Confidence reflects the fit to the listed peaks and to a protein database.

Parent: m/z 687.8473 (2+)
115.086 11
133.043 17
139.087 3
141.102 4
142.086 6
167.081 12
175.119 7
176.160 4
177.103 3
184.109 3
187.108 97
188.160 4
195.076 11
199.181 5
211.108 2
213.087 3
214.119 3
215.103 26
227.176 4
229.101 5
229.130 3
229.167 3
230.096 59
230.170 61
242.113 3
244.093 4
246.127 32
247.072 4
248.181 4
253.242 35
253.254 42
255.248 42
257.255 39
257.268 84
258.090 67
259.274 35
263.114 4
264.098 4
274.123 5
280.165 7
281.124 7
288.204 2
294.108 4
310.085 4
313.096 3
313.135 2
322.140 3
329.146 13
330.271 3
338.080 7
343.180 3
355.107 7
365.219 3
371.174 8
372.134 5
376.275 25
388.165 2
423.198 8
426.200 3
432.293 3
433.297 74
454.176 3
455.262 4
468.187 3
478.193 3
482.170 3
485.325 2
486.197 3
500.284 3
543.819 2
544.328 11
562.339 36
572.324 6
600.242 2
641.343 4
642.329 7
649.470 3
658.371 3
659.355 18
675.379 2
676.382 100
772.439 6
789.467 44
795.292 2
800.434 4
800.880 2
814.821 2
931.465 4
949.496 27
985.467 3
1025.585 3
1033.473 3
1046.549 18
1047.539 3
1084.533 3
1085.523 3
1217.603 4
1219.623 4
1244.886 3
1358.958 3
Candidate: DVNPC[Carbamidomethyl]INEGK[TMT6plex]
Match confidence: 99%
Modifications: carbamidomethylation on C5 and a TMT 6/10/11-plex tag on K10; Formula: C54[13C]4H96N15[15N]O20S; Cleavages seen: 8 of 9; Order taken from the database: D1-V2
Labelled peaks:
676.38 y(4)
187.11 a(2)
433.30 y(2)
230.17 whole tag
789.47 y(5)
562.34 y(3)
949.50 y(6)
215.10 b(2)
376.28 y(1)
659.36 y(4)-NH3
1046.55 y(7)
133.04 C(cam) immonium
329.15 b(3)
544.33 y(3)-H2O
371.17 int PC[Carbamidomethyl]I
772.44 y(5)-NH3
372.13 int NPC[Carbamidomethyl]
658.37 y(4)-H2O
426.20 b(4)
388.17 int C[Carbamidomethyl]IN

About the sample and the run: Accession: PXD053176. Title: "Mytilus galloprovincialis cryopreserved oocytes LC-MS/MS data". Sample species: Mytilus galloprovincialis. Sample details: material: oocytes; multiplexed conditions: seawater control, DMSO 1.5 M, ethylene glycol 1.5 M, each cryoprotectant with flash freezing or monitored slow freezing; fraction: 1. Digest: trypsin. Mass spectrometer used: LTQ Orbitrap Elite.